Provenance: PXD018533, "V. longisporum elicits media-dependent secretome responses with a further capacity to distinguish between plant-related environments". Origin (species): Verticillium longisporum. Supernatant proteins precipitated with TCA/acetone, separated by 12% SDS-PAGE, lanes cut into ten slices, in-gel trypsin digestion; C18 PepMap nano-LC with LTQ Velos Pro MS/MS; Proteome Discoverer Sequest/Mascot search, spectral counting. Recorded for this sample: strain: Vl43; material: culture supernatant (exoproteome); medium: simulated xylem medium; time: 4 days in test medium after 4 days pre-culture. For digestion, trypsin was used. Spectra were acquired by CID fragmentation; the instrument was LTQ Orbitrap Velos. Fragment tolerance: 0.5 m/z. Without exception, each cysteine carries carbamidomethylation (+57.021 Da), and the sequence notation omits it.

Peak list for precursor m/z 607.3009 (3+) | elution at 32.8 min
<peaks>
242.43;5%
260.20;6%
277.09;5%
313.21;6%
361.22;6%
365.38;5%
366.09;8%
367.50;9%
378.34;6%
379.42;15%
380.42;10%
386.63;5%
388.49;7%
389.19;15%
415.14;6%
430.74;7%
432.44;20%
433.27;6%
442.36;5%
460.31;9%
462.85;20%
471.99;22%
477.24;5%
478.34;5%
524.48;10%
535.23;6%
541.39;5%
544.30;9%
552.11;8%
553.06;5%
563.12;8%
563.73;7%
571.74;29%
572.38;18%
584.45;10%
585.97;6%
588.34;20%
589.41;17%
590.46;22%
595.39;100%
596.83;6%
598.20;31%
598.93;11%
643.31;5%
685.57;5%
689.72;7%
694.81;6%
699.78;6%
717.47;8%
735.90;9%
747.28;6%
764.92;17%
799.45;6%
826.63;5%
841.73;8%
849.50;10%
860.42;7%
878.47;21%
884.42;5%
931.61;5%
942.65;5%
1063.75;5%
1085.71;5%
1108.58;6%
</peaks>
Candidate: TATPAEGSYPQTPMQLK (confidence 0.99)
Mods: none; Calculated monoisotopic mass: 1818.8822 Da; Precursor mass error: -0.7 ppm; Matched intensity: 19%; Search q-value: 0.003; Residues whose order the peaks leave open: T1-A5, E6-G7, S8-Y9, P10-Q11, T12-K17
Ions assigned: [(598.20, "y5-H2O"), (471.99, "y8²⁺"), (878.47, "b9"), (462.85, "y8-H2O²⁺"), (764.92, "y14-H2O²⁺"), (717.47, "y6"), (596.83, "y10²⁺"), (442.36, "b5"), (942.65, "y8")]